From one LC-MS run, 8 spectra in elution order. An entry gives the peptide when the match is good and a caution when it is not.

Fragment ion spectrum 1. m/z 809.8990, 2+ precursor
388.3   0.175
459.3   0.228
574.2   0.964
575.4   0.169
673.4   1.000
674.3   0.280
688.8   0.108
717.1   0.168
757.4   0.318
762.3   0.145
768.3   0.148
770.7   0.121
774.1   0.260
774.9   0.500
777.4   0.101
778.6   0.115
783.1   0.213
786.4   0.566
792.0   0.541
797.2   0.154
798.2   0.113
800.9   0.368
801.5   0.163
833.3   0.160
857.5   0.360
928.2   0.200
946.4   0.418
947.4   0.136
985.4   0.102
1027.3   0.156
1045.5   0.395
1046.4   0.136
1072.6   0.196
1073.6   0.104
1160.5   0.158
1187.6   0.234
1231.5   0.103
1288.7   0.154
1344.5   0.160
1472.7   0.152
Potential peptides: {"N(+0.98)AGSTDSQAIVDALQK": "confident, 98%"}
Peak labels: 388.3 -> y3+ | 459.3 -> y4+ | 574.2 -> y5+ | 673.4 -> y6+ | 786.4 -> y7+ | 857.5 -> y8+ | 985.4 -> y9+ | 1072.6 -> y10+ | 1187.6 -> y11+ | 1288.7 -> y12+ | 688.8 -> y13++ | 717.1 -> y14++ | 762.3 -> b8+ | 833.3 -> b9+ | 946.4 -> b10+ | 1045.5 -> b11+ | 1160.5 -> b12+ | 1231.5 -> b13+ | 1344.5 -> b14+ | 1472.7 -> b15+ | 800.9 -> precursor-H2O++ | 575.4 -> y5+ isotope | 674.3 -> y6+ isotope | 947.4 -> b10+ isotope | 1046.4 -> b11+ isotope | 1073.6 -> y10+ isotope

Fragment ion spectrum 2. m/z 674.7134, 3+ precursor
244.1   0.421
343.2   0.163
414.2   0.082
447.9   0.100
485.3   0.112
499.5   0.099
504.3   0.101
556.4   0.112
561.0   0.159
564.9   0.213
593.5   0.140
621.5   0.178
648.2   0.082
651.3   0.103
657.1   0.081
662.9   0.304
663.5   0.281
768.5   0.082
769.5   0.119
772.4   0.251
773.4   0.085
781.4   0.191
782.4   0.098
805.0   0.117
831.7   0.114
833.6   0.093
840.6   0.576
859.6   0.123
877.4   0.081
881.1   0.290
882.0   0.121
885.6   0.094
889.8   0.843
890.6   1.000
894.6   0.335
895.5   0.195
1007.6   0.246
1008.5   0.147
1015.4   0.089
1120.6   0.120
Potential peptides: {"LLNQAQLLLDQTN(+0.98)AAAVPK": "probable, 95%"}
Peak labels: 244.1 -> y2+ | 343.2 -> y3+ | 414.2 -> y4+ | 485.3 -> y5+ | 772.4 -> y8+ | 1015.4 -> y10+ | 564.9 -> y11++ | 621.5 -> y12++ | 781.4 -> b7+ | 894.6 -> b8+ | 447.9 -> b8++ | 1007.6 -> b9+ | 504.3 -> b9++ | 769.5 -> b14++ | 805.0 -> b15++ | 840.6 -> b16++ | 889.8 -> b17++ | 768.5 -> y15-H2O++ | 651.3 -> b6-NH3+ | 877.4 -> b8-NH3+ | 881.1 -> b17-H2O++ | 556.4 -> y6+ or y11-NH3++ | 773.4 -> y8+ isotope | 782.4 -> b7+ isotope | 895.5 -> b8+ isotope | 1008.5 -> b9+ isotope

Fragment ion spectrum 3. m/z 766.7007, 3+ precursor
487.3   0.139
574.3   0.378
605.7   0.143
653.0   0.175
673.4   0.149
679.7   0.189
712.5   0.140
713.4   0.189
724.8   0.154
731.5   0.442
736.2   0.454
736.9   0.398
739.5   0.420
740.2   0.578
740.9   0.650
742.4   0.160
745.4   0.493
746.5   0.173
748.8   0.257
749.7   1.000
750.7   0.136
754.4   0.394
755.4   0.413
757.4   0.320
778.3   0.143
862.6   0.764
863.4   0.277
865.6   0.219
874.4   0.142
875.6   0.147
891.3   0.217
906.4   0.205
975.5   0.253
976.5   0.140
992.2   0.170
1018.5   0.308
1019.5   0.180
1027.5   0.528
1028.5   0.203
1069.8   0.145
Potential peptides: no peptide assigned

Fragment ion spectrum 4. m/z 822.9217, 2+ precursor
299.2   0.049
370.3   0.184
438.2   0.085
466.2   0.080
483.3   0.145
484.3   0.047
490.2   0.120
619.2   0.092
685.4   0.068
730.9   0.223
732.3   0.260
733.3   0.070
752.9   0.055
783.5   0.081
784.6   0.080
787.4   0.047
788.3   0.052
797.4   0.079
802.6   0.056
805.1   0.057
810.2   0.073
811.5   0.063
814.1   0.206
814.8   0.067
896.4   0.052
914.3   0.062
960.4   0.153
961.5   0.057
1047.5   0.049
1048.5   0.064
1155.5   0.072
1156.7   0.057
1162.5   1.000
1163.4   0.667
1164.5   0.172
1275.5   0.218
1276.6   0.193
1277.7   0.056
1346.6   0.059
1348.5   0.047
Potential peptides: {"ALNALN(+0.98)SEVLEDLDK": "probable, 95%"}
Peak labels: 490.2 -> y4+ | 619.2 -> y5+ | 732.3 -> y6+ | 960.4 -> y8+ | 1047.5 -> y9+ | 1162.5 -> y10+ | 1275.5 -> y11+ | 1346.6 -> y12+ | 730.9 -> y13++ | 787.4 -> y14++ | 299.2 -> b3+ | 370.3 -> b4+ | 483.3 -> b5+ | 685.4 -> b7+ | 1155.5 -> b11+ | 466.2 -> b5-NH3+ | 797.4 -> b8-NH3+ | 896.4 -> b9-NH3+ | 814.1 -> precursor-H2O++ | 484.3 -> b5+ isotope | 733.3 -> y6+ isotope | 961.5 -> y8+ isotope | 1163.4 -> y10+ isotope | 1276.6 -> y11+ isotope

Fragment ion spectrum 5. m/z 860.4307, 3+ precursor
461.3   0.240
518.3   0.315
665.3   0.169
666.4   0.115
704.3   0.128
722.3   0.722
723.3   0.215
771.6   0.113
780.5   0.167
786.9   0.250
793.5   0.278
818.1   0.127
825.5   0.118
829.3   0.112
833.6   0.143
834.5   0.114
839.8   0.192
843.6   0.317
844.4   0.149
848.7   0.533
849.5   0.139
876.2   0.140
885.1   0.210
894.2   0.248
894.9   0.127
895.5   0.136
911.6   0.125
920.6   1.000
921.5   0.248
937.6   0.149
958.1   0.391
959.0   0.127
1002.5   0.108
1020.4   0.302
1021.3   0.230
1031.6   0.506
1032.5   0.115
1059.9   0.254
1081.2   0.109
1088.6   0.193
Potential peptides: {"LASEN(+0.98)ATFGQPEVGLGITAGFGGTQR": "likely, 65%", "LASENATFGQ(+0.98)PEVGLGITAGFGGTQR": "unlikely, 15%", "something else": "unlikely, 20%"}
Localization is not certain.
Peak labels, assuming the first: 461.3 -> y4+ | 518.3 -> y5+ | 665.3 -> y6+ | 722.3 -> y7+ | 793.5 -> y8+ | 780.5 -> y16++ | 1020.4 -> b10+ | 786.9 -> b16++ | 843.6 -> b17++ | 894.2 -> b18++ | 958.1 -> b20++ | 1031.6 -> b21++ | 1059.9 -> b22++ | 1088.6 -> b23++ | 704.3 -> y7-H2O+ | 1002.5 -> b10-H2O+ | 885.1 -> b18-H2O++ | 920.6 -> b19-H2O++ | 723.3 -> y7+ isotope | 1021.3 -> b10+ isotope

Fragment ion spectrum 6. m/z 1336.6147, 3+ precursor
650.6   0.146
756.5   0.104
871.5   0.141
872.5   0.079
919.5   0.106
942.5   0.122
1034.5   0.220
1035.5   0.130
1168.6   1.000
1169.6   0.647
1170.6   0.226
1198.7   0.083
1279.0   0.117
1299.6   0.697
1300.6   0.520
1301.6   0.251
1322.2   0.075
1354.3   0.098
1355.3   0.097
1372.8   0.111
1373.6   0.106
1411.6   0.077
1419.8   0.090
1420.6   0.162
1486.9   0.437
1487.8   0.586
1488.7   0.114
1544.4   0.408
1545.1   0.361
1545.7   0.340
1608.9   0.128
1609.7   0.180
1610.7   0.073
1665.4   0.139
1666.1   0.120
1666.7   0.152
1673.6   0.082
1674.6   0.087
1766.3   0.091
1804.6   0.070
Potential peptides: {"VTLYSILEDPMTSC(+57.02)GC(+57.02)FEC(+57.02)IC(+57.02)GIMPEAN(+0.98)GVVIVNR isolated at M+2": "unlikely, 25%", "something else": "likely, 75%"}
Peak labels: 756.5 -> y7+ | 871.5 -> y8+ | 942.5 -> y9+ | 1168.6 -> y11+ | 1299.6 -> y12+ | 650.6 -> y12++ | 1198.7 -> y21++ | 1279.0 -> y22++ | 1322.2 -> y23++ | 1372.8 -> y24++ | 1486.9 -> y26++ | 1544.4 -> y27++ | 1608.9 -> y28++ | 1665.4 -> y29++ | 919.5 -> b8+ | 1034.5 -> b9+ | 1610.7 -> b14+ | 1354.3 -> b23++ | 1419.8 -> b24++ | 872.5 -> y8+ isotope | 1035.5 -> b9+ isotope | 1169.6 -> y11+ isotope | 1300.6 -> y12+ isotope

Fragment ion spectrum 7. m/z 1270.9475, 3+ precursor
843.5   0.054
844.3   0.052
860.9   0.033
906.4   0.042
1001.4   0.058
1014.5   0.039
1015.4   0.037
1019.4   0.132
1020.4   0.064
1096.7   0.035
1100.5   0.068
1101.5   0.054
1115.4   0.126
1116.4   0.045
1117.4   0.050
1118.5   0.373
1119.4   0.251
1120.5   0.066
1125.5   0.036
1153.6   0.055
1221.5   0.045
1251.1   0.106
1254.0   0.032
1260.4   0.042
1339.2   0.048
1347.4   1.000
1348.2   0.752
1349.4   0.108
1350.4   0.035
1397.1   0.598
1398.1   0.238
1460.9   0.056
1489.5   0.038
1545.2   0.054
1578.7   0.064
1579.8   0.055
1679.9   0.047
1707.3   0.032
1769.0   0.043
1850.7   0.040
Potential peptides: {"LAN(+0.98)GDSFEAIVPQYLIDEQISDYITGNPDQNIEK": "possible, 60%", "something else": "possible, 40%"}
Peak labels: 843.5 -> y7+ | 1014.5 -> y9+ | 1115.4 -> y10+ | 1096.7 -> y19++ | 1347.4 -> y23++ | 1397.1 -> y24++ | 906.4 -> b9+ | 1019.4 -> b10+ | 1118.5 -> b11+ | 1001.4 -> b10-H2O+ | 1020.4 -> b10+ isotope | 1116.4 -> y10+ isotope | 1119.4 -> b11+ isotope

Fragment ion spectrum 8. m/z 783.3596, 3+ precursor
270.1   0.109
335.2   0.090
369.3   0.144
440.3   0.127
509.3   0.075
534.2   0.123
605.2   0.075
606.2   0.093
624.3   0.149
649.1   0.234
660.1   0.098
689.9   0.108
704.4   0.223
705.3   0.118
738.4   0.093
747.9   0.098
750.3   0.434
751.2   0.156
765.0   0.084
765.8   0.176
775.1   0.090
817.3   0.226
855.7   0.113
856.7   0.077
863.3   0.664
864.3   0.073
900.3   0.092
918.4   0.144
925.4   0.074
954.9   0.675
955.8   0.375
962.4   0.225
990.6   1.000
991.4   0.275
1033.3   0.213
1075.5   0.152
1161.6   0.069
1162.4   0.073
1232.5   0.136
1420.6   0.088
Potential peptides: {"GLVVAPTN(+0.98)GC(+57.02)PNLEDWDGNYR": "likely, 80%", "GLVVAPTNGC(+57.02)PN(+0.98)LEDWDGNYR": "unlikely, 5%", "something else": "unlikely, 15%"}
Localization is not certain.
Peak labels, assuming the first: 509.3 -> y4+ | 624.3 -> y5+ | 925.4 -> y7+ | 689.9 -> y11++ | 855.7 -> y14++ | 954.9 -> y16++ | 990.6 -> y17++ | 270.1 -> b3+ | 369.3 -> b4+ | 440.3 -> b5+ | 534.2 -> b11++ | 863.3 -> b16++ | 606.2 -> y5-H2O+

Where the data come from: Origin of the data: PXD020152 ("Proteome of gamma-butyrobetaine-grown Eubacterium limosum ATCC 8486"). Sample: Eubacterium limosum. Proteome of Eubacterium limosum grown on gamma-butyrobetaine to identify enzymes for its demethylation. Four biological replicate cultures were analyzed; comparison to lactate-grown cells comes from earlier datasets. Sample details: strain: ATCC 8486; genome: CP019962.1; material: cells; treatment: gamma-butyrobetaine as growth substrate; dose: 50 mM; medium: defined anaerobic low salt medium. Protein cleavage by trypsin. Instrument = Orbitrap Fusion. Low-resolution MS/MS; allow 0.5 m/z on fragment masses.